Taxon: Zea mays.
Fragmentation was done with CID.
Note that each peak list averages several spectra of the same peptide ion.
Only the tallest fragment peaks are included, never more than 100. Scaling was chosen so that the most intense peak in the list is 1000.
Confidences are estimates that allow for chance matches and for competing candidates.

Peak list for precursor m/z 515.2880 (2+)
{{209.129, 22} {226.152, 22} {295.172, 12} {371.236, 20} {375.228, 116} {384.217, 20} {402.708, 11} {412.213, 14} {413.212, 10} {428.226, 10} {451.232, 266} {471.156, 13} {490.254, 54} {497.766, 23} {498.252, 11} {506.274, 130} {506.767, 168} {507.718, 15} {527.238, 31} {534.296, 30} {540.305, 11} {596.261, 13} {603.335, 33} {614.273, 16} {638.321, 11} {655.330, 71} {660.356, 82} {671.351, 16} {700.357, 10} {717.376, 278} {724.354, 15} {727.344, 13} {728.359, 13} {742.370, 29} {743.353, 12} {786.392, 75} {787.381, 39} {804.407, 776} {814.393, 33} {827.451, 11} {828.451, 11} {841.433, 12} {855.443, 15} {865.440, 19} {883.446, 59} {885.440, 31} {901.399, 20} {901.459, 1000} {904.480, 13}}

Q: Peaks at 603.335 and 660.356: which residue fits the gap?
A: Gap of 57.021 observed, consistent with residue mass 57.021 for glycine (G).

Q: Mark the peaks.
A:
  375.23 y_3
  490.25 y_4
  603.34 y_5
  660.36 y_6
  717.38 y_7
  804.41 y_8
  402.71 y_8++
  901.46 y_9
  451.23 y_9++
  226.15 b_2
  540.31 b_6
  655.33 b_7
  855.44 b_9
  428.23 b_9++
  700.36 y_7-NH3
  786.39 y_8-H2O
  787.38 y_8-NH3
  883.45 y_9-H2O
  295.17 b_3-H2O
  724.35 b_8-H2O
  827.45 a_9
  506.27 p-H2O++
  506.77 p-NH3++
  412.21 internal-PSGGI
  527.24 internal-PSGGID
  828.45 a_9 isotope

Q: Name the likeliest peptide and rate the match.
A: KPSGGIDSLR
Posterior probability: 99%

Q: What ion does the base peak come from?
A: The ion observed at m/z 901.459 is y_9. It represents the last 9 residues (PSGGIDSLR), charge 1+.

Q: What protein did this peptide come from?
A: Phosphoenolpyruvate carboxylase 2 (PEP4, P51059), residues 760 to 769.

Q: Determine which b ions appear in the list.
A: b2, b6, b7 and b9.